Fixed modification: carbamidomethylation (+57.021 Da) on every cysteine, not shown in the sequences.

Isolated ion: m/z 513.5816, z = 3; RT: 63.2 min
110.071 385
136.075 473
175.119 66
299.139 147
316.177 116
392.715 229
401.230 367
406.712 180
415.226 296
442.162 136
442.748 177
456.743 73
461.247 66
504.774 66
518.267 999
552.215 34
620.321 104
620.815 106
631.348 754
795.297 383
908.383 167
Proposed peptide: GHDAGNADGIIGANTR
Assignment confidence: 0.90
Other possibilities: none close
Modifications: none
Elemental formula: C61H99N23O24
Backbone bonds with an ion: 7 of 15
Protein: Membrane-bound lytic murein transglycosylase (PP_4798, Q88DM7)
Taxon: Pseudomonas putida
Observed mass: 1537.723 Da
Stretches of unproven order: G1-N6, A7-D8, A13-T15
What each peak is: immonium H (110.071), y1 (175.119), y6++ (316.177), y8-NH3++ (392.715), y8++ (401.230), y4 (461.247), y5 (518.267), b6 (552.215), y6 (631.348), b9 (795.297), b10 (908.383)

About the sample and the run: Source organism: Pseudomonas putida KT2440. Experimental condition: strain: PaW85 (KT2440 isogenic); material: whole cells; genotype: wild type; medium: M9 glucose + casamino acids; time: mid-log phase. Proteolytic enzyme: trypsin. Instrument: LTQ Orbitrap XL.